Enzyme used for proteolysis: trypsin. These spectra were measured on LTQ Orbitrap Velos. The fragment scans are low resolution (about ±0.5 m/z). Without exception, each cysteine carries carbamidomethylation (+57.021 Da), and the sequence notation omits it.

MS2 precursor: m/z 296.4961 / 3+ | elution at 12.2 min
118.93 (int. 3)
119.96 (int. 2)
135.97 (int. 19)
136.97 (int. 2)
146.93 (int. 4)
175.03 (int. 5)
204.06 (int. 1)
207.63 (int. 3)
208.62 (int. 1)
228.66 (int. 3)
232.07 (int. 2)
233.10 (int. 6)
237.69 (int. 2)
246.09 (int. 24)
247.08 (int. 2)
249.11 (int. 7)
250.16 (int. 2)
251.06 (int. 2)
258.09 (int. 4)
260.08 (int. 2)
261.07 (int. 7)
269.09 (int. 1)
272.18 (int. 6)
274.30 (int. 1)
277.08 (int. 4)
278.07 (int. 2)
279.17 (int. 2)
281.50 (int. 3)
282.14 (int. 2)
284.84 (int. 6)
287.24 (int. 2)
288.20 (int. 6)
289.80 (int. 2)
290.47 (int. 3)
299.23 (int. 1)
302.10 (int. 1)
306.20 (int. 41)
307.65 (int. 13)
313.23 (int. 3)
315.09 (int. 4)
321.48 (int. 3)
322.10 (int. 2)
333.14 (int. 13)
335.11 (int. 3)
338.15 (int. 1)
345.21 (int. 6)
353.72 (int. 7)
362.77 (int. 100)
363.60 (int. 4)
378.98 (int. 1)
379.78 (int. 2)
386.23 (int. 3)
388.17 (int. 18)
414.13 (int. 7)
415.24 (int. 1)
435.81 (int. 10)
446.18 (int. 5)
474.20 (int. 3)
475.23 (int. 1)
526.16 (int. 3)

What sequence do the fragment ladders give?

Precursor m/z 296.4961, charge 3+, neutral mass 886.466 Da.

The y series goes from the C-terminus, and its starting value is water plus a proton (19.018):
y1 175.03: +156.01 = R
y2 246.09: +71.06 = A
y3 345.21: +99.12 = V
y4 474.20: +128.99 = E
Difference between MH+ and the last y ion: 413.27 = an unread stretch

b series, reading in from the N-terminus, initial value a proton (1.007):
b2 277.08: +276.07 = a gap (could be E + F, or E + M(+15.99), or L/I + Y, in either order)
b3 414.13: +137.05 = H

Result: (276.07 Da)HEVAR, incomplete where a mass is shown.

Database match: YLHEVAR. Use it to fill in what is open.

YL accounts for the 276.07 gap (calc. 276.147).
Calculated mass 886.466 Da; observed 886.466 Da.

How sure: secure
What each peak is: 362.77 (y6++), 306.20 (y5++), 246.09 (y2), 135.97 (Imm-Y), 414.13 (b3), 249.11 (a2), 345.21 (y3), 175.03 (y1), 277.08 (b2), 474.20 (y4), 415.24 (b3 isotope), 475.23 (y4 isotope)